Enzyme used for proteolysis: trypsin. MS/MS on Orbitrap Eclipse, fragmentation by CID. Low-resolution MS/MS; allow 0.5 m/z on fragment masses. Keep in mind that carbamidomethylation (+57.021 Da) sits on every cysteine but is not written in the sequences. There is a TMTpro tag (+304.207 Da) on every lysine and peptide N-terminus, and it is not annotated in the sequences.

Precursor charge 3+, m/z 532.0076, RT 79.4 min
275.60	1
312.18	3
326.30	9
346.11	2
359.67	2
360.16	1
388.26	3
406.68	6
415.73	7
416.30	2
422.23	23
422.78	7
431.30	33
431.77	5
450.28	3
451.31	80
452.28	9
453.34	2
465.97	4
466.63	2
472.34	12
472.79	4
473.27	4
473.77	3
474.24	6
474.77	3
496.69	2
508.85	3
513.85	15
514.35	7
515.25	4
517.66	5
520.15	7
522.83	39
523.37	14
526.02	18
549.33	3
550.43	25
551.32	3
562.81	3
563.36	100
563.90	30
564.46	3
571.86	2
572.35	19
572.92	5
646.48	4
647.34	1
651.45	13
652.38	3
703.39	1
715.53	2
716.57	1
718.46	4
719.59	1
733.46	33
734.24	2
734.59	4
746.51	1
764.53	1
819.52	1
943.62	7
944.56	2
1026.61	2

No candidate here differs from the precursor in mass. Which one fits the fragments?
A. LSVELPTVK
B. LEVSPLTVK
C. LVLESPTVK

Option B: LEVSPLTVK.

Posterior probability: 0.99
Marked peaks: y3 2+ at 326.30 | b5 2+ at 415.73 | y5-H2O 2+ at 422.23 | y5 2+ at 431.30 | y1 at 451.31 | y1 isotope at 452.28 | b6 2+ at 472.34 | y6 2+ at 474.77 | b7-H2O 2+ at 513.85 | b7 2+ at 522.83 | p-H2O 3+ at 526.02 | y2 at 550.43 | y2 isotope at 551.32 | b8-H2O 2+ at 563.36 | b8 2+ at 572.35 | b3 at 646.48 | b3 isotope at 647.34 | y3 at 651.45 | y3 isotope at 652.38 | b4 at 733.46 | y4 at 764.53 | b6 at 943.62 | b6 isotope at 944.56